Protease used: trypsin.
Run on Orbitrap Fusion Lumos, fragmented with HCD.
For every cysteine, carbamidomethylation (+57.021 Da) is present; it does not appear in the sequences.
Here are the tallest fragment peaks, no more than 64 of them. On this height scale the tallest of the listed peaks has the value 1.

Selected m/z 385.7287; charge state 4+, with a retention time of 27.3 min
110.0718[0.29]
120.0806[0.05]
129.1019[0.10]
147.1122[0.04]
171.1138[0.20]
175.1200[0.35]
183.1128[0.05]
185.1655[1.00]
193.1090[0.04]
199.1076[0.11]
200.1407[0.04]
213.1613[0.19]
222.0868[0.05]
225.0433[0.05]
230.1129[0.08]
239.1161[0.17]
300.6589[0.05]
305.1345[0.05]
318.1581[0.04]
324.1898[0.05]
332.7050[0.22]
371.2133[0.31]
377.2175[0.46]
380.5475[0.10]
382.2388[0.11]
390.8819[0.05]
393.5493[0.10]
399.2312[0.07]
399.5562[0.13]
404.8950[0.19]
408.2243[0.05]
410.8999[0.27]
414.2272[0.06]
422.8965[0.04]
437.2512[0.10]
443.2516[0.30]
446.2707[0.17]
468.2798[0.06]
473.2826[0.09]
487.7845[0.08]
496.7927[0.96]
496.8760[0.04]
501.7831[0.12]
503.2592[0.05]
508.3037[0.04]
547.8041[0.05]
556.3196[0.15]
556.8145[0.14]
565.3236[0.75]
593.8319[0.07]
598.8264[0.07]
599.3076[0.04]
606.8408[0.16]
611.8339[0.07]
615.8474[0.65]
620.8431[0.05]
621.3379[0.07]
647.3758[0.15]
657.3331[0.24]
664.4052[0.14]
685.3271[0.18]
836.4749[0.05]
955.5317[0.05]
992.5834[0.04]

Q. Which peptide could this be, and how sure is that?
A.
  LVPTHTQVPVHRR, probability 99%

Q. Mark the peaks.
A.
m/z 110.0718: H immonium
m/z 171.1138: int PT-CO
m/z 175.1200: y1
m/z 185.1655: a2
m/z 199.1076: int PT
m/z 213.1613: b2
m/z 230.1129: int TQ
m/z 239.1161: int TH
m/z 324.1898: y5-NH3²⁺
m/z 332.7050: y5²⁺
m/z 377.2175: y9³⁺
m/z 382.2388: y6²⁺
m/z 410.8999: y10³⁺
m/z 443.2516: y11³⁺
m/z 446.2707: y7²⁺
m/z 468.2798: y3
m/z 487.7845: y8-H2O²⁺
m/z 496.7927: y8²⁺
m/z 556.3196: y9-H2O²⁺
m/z 556.8145: y9-NH3²⁺
m/z 565.3236: y9²⁺
m/z 606.8408: y10-H2O²⁺
m/z 615.8474: y10²⁺
m/z 647.3758: y5-NH3
m/z 664.4052: y5
m/z 955.5317: b9-H2O
m/z 992.5834: y8